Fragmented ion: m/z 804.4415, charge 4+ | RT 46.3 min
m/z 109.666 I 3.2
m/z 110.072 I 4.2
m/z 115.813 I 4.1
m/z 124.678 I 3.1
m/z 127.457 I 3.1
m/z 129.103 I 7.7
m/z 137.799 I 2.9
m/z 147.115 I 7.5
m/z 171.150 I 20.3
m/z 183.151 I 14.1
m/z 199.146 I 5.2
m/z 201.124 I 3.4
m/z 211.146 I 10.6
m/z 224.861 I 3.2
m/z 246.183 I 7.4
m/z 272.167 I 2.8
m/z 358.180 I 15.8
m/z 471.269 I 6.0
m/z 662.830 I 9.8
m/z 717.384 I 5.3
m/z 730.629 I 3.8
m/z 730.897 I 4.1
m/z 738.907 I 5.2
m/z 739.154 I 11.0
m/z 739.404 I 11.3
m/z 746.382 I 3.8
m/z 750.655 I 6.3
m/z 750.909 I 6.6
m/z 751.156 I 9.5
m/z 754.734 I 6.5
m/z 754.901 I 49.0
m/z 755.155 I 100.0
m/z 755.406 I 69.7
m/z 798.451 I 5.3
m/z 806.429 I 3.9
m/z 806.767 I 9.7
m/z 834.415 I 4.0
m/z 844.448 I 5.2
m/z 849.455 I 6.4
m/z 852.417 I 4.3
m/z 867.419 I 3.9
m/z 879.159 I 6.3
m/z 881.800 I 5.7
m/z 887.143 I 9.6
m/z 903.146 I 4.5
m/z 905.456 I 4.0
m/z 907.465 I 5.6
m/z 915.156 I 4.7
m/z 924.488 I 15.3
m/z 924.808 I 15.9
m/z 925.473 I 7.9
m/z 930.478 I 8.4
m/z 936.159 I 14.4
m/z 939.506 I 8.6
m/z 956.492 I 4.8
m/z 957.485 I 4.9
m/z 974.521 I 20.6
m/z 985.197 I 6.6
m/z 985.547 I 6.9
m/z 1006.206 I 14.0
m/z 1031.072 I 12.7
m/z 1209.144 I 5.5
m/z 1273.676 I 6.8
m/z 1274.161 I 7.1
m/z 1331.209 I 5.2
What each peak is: 147.115: y1 +K, 246.183: y2 +V, 974.521: y18++, 1031.072: y19++ +L, 1209.144: y22++ +ENI, 806.429: y22+++, 1273.676: y23++ +E, 849.455: y23+++, 887.143: y24+++ +I, 936.159: y25+++ +M(+15.99), 1006.206: y27+++ +PL, 754.901: y27++++, 199.146: b2 +VV, 798.451: b7, 129.103: y1-H2O, 930.478: y17-NH3++, 171.150: a2, 358.180: internal PLM(+15.99), 471.269: internal PLM(+15.99)I, 110.072: immonium H, 755.155: y27++++ M+1, 755.406: y27++++ M+2, 806.767: y22+++ M+1
Possible identities:
- VVPLM(+15.99)IEENILAEAERVAQSHNGPILEVK, fairly high, 90%
Modified residues: oxidation on M5
Theoretical neutral mass: 3213.7067 Da
Mass error: +9.4 ppm
Bond coverage: 9 of 28
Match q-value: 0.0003
Precursor neutral mass: 3213.737 Da

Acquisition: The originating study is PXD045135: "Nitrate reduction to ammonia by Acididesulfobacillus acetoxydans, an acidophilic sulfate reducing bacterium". The material is from Acididesulfobacillus acetoxydans. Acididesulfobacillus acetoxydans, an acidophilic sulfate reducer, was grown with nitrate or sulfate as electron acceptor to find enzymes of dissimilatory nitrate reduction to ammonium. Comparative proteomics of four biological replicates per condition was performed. Sample conditions: strain: DSM 29876; material: cells; medium: anoxic basal medium with glycerol and yeast extract; time: mid-exponential phase; treatment: nitrate as electron acceptor (20 mM nitrate). Protease used: trypsin. The measurements used Orbitrap Exploris 480 as the mass spectrometer and HCD for fragmentation.